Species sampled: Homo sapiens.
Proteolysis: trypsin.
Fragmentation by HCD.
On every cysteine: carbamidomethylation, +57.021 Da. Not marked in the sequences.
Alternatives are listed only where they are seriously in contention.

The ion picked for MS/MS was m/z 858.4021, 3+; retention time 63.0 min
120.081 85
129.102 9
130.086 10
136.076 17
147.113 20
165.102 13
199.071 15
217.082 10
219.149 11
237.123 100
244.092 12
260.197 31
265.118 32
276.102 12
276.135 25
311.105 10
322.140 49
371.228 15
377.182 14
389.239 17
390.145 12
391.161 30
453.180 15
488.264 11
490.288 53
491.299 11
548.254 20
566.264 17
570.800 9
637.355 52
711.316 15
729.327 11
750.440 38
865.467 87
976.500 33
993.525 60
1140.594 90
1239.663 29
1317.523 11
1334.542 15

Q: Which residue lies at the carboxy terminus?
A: K, lysine.

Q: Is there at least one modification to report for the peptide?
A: Yes: oxidation on M7.

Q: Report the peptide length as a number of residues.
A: 21 residues in total.

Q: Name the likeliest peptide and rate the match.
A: TYGMLYM[+15.9949]QNSEVFQDLFTELK, probability 0.99

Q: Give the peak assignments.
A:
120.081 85 immonium F
129.102 9 y1-H2O
130.086 10 y1-NH3
136.076 17 immonium Y
147.113 20 y1
165.102 13 n/a
199.071 15 SE-H2O internal
217.082 10 SE internal
219.149 11 n/a
237.123 100 a2
244.092 12 QD internal
260.197 31 y2
265.118 32 b2
276.102 12 M[+15.9949]Q internal
276.135 25 FQ internal
311.105 10 YM[+15.9949] internal
322.140 49 b3
371.228 15 y3-H2O
377.182 14 n/a
389.239 17 y3
390.145 12 M[+15.9949]QN internal
391.161 30 FQD internal
453.180 15 b4
488.264 11 y8-H2O++
490.288 53 y4
491.299 11 n/a
548.254 20 b5-H2O
566.264 17 b5
570.800 9 y9++
637.355 52 y5
711.316 15 b6-H2O
729.327 11 b6
750.440 38 y6
865.467 87 y7
976.500 33 y8-NH3
993.525 60 y8
1140.594 90 y9
1239.663 29 y10
1317.523 11 b11-NH3
1334.542 15 b11

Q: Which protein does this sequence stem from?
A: Glypican-6 (GPC6, Q9Y625), residues 127 to 147.

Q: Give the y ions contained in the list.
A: y1, y2, y3, y4, y5, y6, y7, y8, y9 and y10.

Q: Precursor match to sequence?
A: The error is -0.8 ppm, given a calculated m/z of 858.4028.

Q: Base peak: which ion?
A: The ion observed at m/z 237.123 is a2. It represents the first 2 residues (TY), charge 1+, minus CO.